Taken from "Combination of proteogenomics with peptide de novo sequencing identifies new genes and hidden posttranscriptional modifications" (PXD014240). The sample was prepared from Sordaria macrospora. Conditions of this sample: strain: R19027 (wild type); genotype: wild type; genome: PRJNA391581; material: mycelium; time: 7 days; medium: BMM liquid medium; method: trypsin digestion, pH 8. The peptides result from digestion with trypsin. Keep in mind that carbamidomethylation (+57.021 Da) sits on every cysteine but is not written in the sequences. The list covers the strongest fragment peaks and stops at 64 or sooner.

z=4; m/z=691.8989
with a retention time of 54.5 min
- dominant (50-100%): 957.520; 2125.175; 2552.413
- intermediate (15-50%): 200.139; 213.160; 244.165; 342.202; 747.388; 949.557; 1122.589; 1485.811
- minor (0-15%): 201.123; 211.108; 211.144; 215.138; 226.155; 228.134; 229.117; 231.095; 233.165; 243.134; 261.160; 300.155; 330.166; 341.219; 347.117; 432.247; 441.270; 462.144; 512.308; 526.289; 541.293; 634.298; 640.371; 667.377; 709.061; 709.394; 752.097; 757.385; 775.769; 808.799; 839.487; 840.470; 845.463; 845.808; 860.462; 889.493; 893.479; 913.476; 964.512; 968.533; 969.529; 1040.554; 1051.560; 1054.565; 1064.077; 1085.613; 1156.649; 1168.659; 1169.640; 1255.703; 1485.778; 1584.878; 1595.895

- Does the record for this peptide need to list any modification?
  No, none.

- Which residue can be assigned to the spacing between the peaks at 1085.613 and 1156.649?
  Peak-to-peak difference 71.036; matches alanine (A), residue mass 71.037.

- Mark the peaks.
  244.165 y2 +PK, 432.247 y4 +ST, 634.298 y6 +SD, 747.388 y7 +I, 860.462 y8 +I, 957.520 y9 +P, 1085.613 y10 +K, 1156.649 y11 +A, 1255.703 y12 +V, 1485.811 y14 +TE, 1584.878 y15 +V, 2125.175 y20, 709.061 y20³⁺, 2552.413 y24, 213.160 b2 +VI, 342.202 b3 +E, 441.270 b4 +V, 512.308 b5 +A, 840.470 b16²⁺, 226.155 y2-H2O, 1054.565 y20-NH3²⁺, 200.139 AK internal, 201.123 VT internal, 211.108 EV-H2O internal, 211.144 PI internal, 215.138 IE-CO internal, 229.117 EV internal, 231.095 TE internal, 243.134 IE internal, 300.155 EVA internal, 330.166 VTE internal, 526.289 PIISD internal, 541.293 PVTDK internal, 709.394 y20³⁺ 13C

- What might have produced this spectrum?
  VIEVAKPVTDKVTEVAKPIISDSTPK (secure)

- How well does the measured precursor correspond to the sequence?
  Since the calculated m/z is 691.8981, the error works out to +1.1 ppm.

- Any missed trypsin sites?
  Yes; the enzyme missed 1, after K11.

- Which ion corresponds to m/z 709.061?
  Peak at m/z 709.061, assigned y20³⁺: the last 20 residues (PVTDKVTEVAKPIISDSTPK), charge 3+.